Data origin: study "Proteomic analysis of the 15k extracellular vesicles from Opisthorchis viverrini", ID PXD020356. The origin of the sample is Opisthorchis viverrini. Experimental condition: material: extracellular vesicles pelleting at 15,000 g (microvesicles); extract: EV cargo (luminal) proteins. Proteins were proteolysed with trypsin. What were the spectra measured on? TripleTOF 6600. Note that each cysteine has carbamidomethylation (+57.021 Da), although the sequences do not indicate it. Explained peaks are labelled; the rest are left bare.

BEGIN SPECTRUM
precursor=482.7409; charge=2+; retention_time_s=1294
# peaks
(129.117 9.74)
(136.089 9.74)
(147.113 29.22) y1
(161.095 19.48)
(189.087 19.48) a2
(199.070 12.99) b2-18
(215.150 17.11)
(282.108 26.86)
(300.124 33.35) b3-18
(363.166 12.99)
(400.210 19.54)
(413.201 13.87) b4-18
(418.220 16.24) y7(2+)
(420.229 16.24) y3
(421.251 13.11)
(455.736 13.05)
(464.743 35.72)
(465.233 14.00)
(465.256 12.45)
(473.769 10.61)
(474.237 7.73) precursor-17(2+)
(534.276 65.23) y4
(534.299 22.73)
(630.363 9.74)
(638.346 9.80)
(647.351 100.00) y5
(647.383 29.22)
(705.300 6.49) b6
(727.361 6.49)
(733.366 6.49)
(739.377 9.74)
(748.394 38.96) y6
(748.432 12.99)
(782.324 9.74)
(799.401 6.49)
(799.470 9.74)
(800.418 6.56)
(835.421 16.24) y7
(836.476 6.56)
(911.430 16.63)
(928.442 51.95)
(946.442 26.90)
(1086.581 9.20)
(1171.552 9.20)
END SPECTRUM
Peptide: [Acetyl]-SSTLNCLK 99%
Modifications: acetylation on the N-terminus | Bonds covered: 7 of 7 | Protein match: Transaldolase (X801_07479, A0A1S8WQG9) | Protein positions: 2-9 | Neutral mass: 963.467 Da | Stretches of unproven order: none